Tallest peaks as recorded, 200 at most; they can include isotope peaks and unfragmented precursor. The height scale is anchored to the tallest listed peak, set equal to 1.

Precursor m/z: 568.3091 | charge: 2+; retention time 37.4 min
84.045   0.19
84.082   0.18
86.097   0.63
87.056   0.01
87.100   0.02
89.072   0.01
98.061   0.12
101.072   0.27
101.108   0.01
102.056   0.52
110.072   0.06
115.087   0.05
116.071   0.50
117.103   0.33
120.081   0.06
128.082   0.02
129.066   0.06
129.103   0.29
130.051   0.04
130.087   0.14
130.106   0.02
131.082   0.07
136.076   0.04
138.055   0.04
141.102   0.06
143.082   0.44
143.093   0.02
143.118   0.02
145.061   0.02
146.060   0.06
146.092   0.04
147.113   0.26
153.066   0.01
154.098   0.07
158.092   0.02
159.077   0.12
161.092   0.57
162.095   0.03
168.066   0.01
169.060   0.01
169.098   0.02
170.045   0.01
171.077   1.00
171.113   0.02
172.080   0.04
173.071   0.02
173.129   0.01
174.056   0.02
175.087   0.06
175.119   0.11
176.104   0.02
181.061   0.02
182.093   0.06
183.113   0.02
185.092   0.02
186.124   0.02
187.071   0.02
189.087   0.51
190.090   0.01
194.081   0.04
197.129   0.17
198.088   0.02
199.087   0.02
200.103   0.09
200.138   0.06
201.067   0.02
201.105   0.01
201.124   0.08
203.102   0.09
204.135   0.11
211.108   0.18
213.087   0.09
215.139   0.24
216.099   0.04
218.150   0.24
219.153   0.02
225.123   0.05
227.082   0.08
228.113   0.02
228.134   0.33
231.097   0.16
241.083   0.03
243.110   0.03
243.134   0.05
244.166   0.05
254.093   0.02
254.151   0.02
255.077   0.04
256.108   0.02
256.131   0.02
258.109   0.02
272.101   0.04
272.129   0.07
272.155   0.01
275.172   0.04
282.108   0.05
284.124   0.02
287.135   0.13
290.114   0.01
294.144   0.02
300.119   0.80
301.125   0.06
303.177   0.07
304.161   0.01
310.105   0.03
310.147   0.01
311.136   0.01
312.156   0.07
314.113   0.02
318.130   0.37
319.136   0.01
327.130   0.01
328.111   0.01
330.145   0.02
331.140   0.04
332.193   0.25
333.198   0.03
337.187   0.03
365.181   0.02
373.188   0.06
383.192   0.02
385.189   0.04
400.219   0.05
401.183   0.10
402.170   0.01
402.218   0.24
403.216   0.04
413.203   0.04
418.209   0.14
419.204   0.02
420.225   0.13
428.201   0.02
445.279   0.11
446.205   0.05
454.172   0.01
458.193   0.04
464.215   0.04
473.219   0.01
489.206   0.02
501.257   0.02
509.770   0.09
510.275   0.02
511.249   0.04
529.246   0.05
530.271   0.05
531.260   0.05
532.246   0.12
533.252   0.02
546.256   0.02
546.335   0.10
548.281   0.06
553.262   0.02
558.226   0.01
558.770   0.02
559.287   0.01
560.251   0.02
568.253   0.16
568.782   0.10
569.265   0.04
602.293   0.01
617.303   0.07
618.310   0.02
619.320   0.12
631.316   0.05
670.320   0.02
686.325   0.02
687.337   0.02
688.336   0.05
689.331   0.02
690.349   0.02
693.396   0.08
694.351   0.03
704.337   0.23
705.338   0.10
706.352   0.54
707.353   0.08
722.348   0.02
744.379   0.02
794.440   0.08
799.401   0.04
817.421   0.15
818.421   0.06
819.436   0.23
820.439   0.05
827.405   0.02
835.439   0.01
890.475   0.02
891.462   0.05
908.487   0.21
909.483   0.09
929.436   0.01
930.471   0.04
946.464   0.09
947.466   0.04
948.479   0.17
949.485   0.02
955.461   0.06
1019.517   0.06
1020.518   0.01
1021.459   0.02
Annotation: 147.113 y1 | 204.135 y2 | 275.172 y3 | 332.193 y4 | 445.279 y5 | 693.396 y7 | 794.440 y8 | 908.487 y9 | 228.134 b2 | 129.103 y1-18 | 130.087 y1-17 | 186.124 y2-18 | 890.475 y9-18 | 891.462 y9-17 | 1019.517 y10-17 | 509.770 y10-18^2 | 211.108 b2-17 | 200.138 a2 | 84.045 Q-17 immonium | 84.082 K-17 immonium | 86.097 L/I immonium | 87.056 N immonium | 101.072 Q immonium | 101.108 K immonium | 120.081 F immonium | 87.100 L/I immonium M+1 | 130.106 y1-18 M+1 | 333.198 y4 M+1 | 510.275 y10-18^2 M+1 | 909.483 y9 M+1 | 1020.518 y10-17 M+1
Assignment: VQNTFTIGAGK
Confidence: 0.99
Alternatives: none close
PTMs: none; Theoretical neutral mass: 1134.6033 Da; Share of listed intensity explained: 22%; Bond coverage: 8 of 10; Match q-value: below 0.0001; Protein match: TonB-dependent receptor (Pden_2610, A1B5A3); Protein positions: 329-339; Species: Paracoccus denitrificans; Measured neutral mass: 1134.604 Da; Residues the ladder does not order: V1-Q2, F5-T6

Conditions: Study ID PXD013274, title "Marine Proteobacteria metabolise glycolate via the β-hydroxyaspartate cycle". The sample under study is from Paracoccus denitrificans PD1222. Sample details: strain: PD1222; material: cells; time: mid-exponential phase; extract: SDS lysate, tryptic peptides (SP3). Digest: trypsin. Acquired on Q Exactive.